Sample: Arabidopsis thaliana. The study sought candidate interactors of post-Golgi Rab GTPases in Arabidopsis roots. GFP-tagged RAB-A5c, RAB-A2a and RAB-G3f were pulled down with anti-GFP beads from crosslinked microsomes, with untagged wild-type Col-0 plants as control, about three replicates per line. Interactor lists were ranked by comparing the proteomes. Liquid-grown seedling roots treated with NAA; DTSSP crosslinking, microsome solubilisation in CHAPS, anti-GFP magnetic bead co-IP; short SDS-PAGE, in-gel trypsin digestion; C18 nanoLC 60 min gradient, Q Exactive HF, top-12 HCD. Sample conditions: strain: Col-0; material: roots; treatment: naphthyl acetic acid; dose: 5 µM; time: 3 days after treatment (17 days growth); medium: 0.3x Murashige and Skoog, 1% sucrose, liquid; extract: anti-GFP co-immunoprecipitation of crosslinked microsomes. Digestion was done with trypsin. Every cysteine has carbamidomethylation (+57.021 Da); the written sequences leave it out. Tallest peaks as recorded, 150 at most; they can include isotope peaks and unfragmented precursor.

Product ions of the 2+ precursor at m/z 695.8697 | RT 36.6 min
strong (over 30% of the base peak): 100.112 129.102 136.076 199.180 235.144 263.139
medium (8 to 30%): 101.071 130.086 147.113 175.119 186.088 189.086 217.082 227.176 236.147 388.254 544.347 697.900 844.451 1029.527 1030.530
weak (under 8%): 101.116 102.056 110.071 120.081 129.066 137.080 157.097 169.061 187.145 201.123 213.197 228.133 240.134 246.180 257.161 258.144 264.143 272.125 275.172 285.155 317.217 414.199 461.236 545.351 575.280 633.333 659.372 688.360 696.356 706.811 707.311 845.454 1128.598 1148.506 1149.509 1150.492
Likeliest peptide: VYVGQGQDGVAAVK
How sure: confident, 99%
Calculated monoisotopic mass: 1389.7252 Da
Backbone bonds with an ion: 9 of 13
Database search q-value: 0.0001
Observed mass: 1389.725 Da
Order taken from the database: V1-Y2, G4-Q5, G6-Q7, G9-V10
Ions assigned: 235.144 a2; 136.076 immonium Y; 263.139 b2; 129.102 y1-H2O; 147.113 y1; 1029.527 y11; 844.451 y9; 388.254 y4; 544.347 y6; 130.086 y1-NH3; 101.071 immonium Q; 236.147 a2 M+1; 1030.530 y11 M+1; 186.088 internal-GQ; 659.372 y7; 264.143 b2 M+1; 246.180 y2; 845.454 y9 M+1; 317.217 y3; 285.155 internal-VGQ; 137.080 immonium Y M+1; 1128.598 y12; 157.097 internal-VG; 272.125 internal-DGV; 545.351 y6 M+1; 228.133 internal-GVA